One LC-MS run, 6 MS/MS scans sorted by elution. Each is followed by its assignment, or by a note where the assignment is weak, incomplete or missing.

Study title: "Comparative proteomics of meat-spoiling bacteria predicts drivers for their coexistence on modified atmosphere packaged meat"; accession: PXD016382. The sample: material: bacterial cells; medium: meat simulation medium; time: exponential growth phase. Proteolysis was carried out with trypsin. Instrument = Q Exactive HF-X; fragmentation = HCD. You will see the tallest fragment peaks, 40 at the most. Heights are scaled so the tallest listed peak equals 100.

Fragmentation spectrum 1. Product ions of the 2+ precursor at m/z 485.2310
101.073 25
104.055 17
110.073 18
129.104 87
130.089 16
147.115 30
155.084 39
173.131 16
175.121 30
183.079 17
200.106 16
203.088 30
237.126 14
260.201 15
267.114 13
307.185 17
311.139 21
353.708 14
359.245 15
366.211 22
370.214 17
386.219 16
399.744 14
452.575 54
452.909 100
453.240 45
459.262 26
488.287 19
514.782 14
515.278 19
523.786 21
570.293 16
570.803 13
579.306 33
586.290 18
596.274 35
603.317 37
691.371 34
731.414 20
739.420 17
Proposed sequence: M[Oxidation]MTSNEIK, 65%; or MM[Oxidation]TSNEIK, 25%
Neutral mass: 968.447 Da
Explained peaks (first sequence):
ion	m/z
y1	147.115
y2	260.201
y6	691.371
y1-NH3	130.089
M immonium	104.055

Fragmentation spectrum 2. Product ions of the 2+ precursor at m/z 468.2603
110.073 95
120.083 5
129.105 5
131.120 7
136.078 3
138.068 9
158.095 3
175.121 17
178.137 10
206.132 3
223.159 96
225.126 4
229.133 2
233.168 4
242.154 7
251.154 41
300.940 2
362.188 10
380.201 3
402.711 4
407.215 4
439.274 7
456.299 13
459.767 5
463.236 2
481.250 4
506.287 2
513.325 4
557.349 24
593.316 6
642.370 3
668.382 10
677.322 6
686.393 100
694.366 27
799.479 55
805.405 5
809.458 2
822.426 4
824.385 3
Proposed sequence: IQTSVMTR, 90%
Theoretical neutral mass: 934.4906 Da | Neutral mass: 934.506 Da | Order not fixed by the main ion series: M6-T7
Explained peaks:
ion	m/z
y1	175.121
y3	407.215
y4	506.287
y5	593.316
y6	694.366
y7	822.426
b2	242.154
y1-NH3	158.095
y7-NH3	805.405
y7-H2O 2+	402.711
b2-NH3	225.126
Probable second peptide in the scan: HIETPLAR, 2+, precursor 468.77. Ions: b2 251.154, b3 380.201, y4 456.299, b4 481.250, y5 557.349, y6 686.393, y7 799.479

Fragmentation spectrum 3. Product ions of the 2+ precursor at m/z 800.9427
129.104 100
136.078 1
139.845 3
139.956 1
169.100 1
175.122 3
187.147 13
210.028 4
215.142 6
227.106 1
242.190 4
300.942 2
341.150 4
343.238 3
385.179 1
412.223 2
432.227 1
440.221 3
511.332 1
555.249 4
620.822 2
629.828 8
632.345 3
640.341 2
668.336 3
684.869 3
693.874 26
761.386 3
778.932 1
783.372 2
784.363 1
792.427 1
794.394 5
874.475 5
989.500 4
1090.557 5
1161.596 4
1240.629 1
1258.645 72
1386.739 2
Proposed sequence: TLKPATDIETVQER, 99%
Theoretical neutral mass: 1599.8468 Da | Neutral mass: 1599.871 Da | Order not fixed by the main ion series: T1-L2, T10-V11, Q12-E13
Explained peaks:
ion	m/z
y1	175.122
y3	432.227
y5	632.345
y6	761.386
y7	874.475
y8	989.500
y9	1090.557
y10	1161.596
y11	1258.645
y11 2+	629.828
y12	1386.739
y12 2+	693.874
b2	215.142
b3	343.238
b5	511.332
y11-H2O	1240.629
y11-H2O 2+	620.822
y12-H2O 2+	684.869
a2	187.147
precursor-NH3 2+	792.427
PA internal	169.100
LK internal	242.190
PATD internal	385.179

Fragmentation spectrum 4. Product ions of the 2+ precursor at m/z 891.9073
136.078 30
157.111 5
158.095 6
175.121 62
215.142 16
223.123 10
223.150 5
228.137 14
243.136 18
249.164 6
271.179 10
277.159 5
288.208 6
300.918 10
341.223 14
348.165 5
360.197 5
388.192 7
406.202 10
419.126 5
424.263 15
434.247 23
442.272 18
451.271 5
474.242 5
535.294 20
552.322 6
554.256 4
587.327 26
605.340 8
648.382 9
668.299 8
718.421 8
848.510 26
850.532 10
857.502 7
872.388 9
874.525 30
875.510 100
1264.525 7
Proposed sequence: ELYLNDYGFNKDEY, 90%
Theoretical neutral mass: 1781.7784 Da | Neutral mass: 1781.800 Da | Order not fixed by the main ion series: E1-L2, N5-Y7, G8-F9, K11-Y14
Explained peaks:
ion	m/z
y4	554.256
y5	668.299
y7	872.388
y10	1264.525
b2	243.136
b3	406.202
b3-H2O	388.192
a2	215.142
Y immonium	136.078

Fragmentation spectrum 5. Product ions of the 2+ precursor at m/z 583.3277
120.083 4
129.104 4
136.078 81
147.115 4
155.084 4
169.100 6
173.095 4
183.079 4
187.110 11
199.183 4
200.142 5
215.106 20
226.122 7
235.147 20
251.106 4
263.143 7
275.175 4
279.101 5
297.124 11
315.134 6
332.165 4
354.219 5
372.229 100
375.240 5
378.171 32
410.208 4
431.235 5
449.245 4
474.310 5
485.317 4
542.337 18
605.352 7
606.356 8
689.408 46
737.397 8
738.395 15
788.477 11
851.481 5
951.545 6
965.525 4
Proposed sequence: VDYVFGIPGAK, 99%
Theoretical neutral mass: 1164.6179 Da | Neutral mass: 1164.641 Da | Order not fixed by the main ion series: V1-D2, G9-A10
Explained peaks:
ion	m/z
y1	147.115
y3	275.175
y4	372.229
y5	485.317
y6	542.337
y7	689.408
y8	788.477
y9	951.545
b2	215.106
b3	378.171
y1-H2O	129.104
y2-H2O	200.142
y4-H2O	354.219
a2	187.110
PG internal	155.084
PGA internal	226.122
YV-CO internal	235.147
DY-CO internal	251.106
YV internal	263.143
DY internal	279.101
F immonium	120.083
Y immonium	136.078
Probable second peptide in the scan: EANLMMVSLR, 2+, precursor 582.31. Ions: b3 315.134, y3 375.240, y4 474.310, y5 605.352

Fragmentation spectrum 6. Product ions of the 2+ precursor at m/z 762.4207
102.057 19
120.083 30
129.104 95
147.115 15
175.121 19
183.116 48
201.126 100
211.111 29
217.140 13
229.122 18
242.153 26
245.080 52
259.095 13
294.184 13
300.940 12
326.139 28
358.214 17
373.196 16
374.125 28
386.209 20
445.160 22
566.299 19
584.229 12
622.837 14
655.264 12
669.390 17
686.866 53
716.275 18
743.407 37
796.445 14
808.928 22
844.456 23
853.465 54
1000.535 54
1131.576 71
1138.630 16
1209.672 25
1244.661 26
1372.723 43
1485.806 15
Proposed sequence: DAKAEEVILNFFK, 90%
Theoretical neutral mass: 1522.8031 Da | Neutral mass: 1522.827 Da | Order not fixed by the main ion series: D1-A2, E5-F11
Explained peaks:
ion	m/z
y1	147.115
y2	294.184
y9	1138.630
y10	1209.672
y11 2+	669.390
b4	386.209
y1-H2O	129.104
a4	358.214
E immonium	102.057
F immonium	120.083